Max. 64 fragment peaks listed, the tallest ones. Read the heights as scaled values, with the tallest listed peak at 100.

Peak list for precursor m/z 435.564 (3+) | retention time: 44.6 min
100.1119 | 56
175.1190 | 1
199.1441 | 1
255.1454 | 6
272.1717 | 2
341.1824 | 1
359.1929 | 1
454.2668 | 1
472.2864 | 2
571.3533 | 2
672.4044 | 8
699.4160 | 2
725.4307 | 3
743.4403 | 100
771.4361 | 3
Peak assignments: y1 +R (175.1190)
Sequences that fit:
  VFRPAMEEGIR (confidence 60%)
Neutral mass: 1303.670 Da

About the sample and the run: The sample comes from Arabidopsis thaliana. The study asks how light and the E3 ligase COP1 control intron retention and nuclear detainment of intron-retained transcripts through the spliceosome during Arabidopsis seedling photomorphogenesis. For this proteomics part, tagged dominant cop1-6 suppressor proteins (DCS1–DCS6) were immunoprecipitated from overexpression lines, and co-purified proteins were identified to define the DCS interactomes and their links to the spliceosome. Experimental condition: genotype: DCS3 overexpression (HA tag); treatment: immunoprecipitation bait DCS3 (HA tag). Digestion: trypsin. Instrument: Orbitrap Fusion; fragmentation: HCD.